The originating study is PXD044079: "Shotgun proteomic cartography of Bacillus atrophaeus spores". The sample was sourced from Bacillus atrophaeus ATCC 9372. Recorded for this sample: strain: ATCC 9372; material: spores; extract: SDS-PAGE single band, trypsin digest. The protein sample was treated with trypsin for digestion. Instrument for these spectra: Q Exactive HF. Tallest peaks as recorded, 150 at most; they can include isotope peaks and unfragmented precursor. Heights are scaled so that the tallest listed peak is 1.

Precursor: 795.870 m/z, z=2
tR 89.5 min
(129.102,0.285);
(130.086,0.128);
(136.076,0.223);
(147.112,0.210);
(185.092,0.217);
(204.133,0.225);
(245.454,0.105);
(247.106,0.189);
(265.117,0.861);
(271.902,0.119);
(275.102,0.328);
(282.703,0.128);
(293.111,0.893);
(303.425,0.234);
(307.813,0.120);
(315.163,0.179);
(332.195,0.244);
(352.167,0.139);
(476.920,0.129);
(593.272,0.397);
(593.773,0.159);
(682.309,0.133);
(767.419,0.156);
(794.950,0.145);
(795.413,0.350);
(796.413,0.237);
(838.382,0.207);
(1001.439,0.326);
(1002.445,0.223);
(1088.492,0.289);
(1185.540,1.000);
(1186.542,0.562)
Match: EYLPSYEDYVQGK - 99%
Modified residues: none | Chemical formula: C73H103N15O25 | Intensity explained: 76% | Organism: Bacillus atrophaeus | Measured neutral mass: 1589.725 Da | Order taken from the database: E1-Y2, E7-V10
Marked peaks:
  129.102 y1-18
  130.086 y1-17
  136.076 imm. Y
  147.112 y1
  185.092 internal PS
  204.133 y2
  265.117 a2
  275.102 b2-18
  293.111 b2
  315.163 y3-17
  332.195 y3
  593.272 y10^2
  593.773 y10^2 isotope
  838.382 y7
  1001.439 y8
  1002.445 y8 isotope
  1088.492 y9
  1185.540 y10
  1186.542 y10 isotope